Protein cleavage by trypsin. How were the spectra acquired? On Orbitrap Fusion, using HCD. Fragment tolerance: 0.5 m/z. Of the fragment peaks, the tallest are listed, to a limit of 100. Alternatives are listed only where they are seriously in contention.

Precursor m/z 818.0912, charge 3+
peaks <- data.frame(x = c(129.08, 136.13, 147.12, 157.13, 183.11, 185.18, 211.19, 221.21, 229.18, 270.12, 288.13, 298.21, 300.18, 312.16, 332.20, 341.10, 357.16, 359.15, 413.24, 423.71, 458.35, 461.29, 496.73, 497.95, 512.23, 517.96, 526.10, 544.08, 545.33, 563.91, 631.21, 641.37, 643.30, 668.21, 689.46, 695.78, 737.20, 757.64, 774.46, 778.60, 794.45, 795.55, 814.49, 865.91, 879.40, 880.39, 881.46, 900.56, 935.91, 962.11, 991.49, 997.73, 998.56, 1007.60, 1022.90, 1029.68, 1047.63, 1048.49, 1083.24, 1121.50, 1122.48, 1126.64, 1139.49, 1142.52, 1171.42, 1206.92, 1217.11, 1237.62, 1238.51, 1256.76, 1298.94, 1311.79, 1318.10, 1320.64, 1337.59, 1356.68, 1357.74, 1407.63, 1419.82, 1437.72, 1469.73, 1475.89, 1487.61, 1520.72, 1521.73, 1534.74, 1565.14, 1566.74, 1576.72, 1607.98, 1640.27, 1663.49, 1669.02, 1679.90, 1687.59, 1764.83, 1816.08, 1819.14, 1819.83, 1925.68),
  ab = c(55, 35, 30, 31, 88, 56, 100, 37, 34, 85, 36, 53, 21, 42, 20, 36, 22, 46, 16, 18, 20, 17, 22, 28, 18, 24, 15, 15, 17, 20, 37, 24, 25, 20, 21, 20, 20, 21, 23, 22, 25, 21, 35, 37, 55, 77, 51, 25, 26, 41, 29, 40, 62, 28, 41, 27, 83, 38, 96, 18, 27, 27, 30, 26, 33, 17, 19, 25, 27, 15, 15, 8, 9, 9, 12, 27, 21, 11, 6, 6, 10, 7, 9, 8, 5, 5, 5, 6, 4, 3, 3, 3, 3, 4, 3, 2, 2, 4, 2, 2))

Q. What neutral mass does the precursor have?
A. 2451.252 Da, found by subtracting 1.00728 from the m/z and multiplying the difference by 3.

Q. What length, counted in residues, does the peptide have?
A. It contains 22 residues.

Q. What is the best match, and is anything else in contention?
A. SSLAVADSDHLTIYNAYLGWKK
Confidence in the match: confident

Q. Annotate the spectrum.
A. 147.12 y1, 461.29 y3, 631.21 y5, 794.45 y6, 1142.52 y9, 1356.68 y11, 1469.73 y12, 997.73 y17(2+), 1047.63 y18(2+), 1083.24 y19(2+), 1139.49 y20(2+), 288.13 b3, 359.15 b4, 458.35 b5, 423.71 b9(2+), 737.20 b14(2+), 129.08 y1-18, 1237.62 y10-18, 157.13 b2-18, 270.12 b3-18, 341.10 b4-18, 136.13 imm. Y, 1357.74 y11 13C

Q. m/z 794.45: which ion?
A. You are looking at y6 at m/z 794.45, which corresponds to the last 6 residues (YLGWKK), charge 1+.

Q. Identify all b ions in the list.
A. b3, b4, b5, b9 and b14.